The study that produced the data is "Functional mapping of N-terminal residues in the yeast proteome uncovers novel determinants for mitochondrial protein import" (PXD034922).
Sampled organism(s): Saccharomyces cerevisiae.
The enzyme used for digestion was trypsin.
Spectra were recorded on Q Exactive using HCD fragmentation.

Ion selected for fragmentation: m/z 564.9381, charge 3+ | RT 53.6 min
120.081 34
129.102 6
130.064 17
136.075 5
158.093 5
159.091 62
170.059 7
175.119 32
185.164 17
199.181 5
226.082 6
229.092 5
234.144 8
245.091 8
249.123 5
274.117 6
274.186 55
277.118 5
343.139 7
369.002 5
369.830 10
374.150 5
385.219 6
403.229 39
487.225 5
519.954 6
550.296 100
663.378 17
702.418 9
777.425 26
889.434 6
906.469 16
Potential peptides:
1. WSVNNGEENLFEVR	confident
Elemental formula: C74H109N21O25
Theoretical neutral mass: 1691.7903 Da
Error: +1.3 ppm
Bond coverage: 9 of 13
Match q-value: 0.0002
Taxon: Saccharomyces cerevisiae
Measured neutral mass: 1691.792 Da
Fragment matches: 550.30 -> y4, 159.09 -> W immonium, 274.19 -> y2, 403.23 -> y3, 120.08 -> F immonium, 175.12 -> y1, 777.43 -> y6, 663.38 -> y5, 906.47 -> y7, 274.12 -> b2, 889.43 -> y7-NH3, 385.22 -> y3-H2O, 277.12 -> internal FE, 229.09 -> internal NN, 487.23 -> b4, 249.12 -> internal FE-CO, 158.09 -> y1-NH3